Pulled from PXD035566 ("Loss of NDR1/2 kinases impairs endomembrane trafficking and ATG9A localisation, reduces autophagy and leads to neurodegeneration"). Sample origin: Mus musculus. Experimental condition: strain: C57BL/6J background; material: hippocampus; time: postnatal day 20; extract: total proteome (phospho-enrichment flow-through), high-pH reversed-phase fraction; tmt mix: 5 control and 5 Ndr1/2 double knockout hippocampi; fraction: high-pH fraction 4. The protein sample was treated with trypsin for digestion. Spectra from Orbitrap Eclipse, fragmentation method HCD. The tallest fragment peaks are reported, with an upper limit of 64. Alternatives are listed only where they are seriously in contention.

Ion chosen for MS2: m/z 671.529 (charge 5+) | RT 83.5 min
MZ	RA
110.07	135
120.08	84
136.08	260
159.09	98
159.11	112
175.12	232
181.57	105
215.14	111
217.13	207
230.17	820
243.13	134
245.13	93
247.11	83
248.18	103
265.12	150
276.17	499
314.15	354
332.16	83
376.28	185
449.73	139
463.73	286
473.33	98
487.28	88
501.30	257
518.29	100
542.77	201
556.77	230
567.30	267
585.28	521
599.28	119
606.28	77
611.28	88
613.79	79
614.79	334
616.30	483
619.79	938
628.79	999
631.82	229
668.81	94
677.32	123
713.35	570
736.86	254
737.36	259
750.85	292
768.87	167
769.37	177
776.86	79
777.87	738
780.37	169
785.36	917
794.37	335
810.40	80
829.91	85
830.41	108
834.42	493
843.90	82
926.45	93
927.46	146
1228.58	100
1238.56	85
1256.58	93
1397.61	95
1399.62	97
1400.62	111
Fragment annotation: 175.12 y1 +R | 276.17 y2 +T | 616.30 y5 +PNE | 487.28 y6²⁺ +K[TMT6plex] | 567.30 y7²⁺ +C[Carbamidomethyl] | 631.82 y8²⁺ +E | 713.35 y9²⁺ +Y | 777.87 y10²⁺ +E | 834.42 y11²⁺ +I | 927.46 y13²⁺ +SV | 501.30 b2 +[TMT6plex]-RD | 926.45 b5 +HC[Carbamidomethyl]Q | 463.73 b5²⁺ | 556.77 b6²⁺ +W | 585.28 b7²⁺ +G | 1256.58 b8 +S | 628.79 b8²⁺ | 677.32 b9²⁺ +P | 750.85 b10²⁺ +F | 794.37 b11²⁺ +S | 843.90 b12²⁺ +V | 599.28 y5-NH3 | 768.87 y10-H2O²⁺ | 780.37 b4-H2O | 1238.56 b8-H2O | 619.79 b8-H2O²⁺ | 785.36 b11-H2O²⁺ | 1228.58 a8 | 215.14 int IE-CO | 217.13 int PF-CO | 243.13 int IE | 245.13 int PF | 314.15 int SPF-H2O | 332.16 int SPF | 518.29 int C[Carbamidomethyl]K[TMT6plex] | 810.40 int YEC[Carbamidomethyl]K[TMT6plex] | 110.07 imm H | 120.08 imm F | 136.08 imm Y | 159.09 imm W | 230.17 whole tag | 769.37 y10-H2O²⁺ isotope
Suggested sequence: [TMT6plex]-RDHC[Carbamidomethyl]QWGSPFSVIEYEC[Carbamidomethyl]K[TMT6plex]PNETR
Confidence: 99%
Explained intensity: 81% | Bond coverage: 17 of 22 | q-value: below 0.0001 | Protein match: CB1 cannabinoid receptor-interacting protein 1 (Cnrip1, Q5M8N0) | Position in protein: 131-153 | Measured neutral mass: 3352.609 Da | Order not fixed by the main ion series: R1-D2, H3-Q5, P19-E21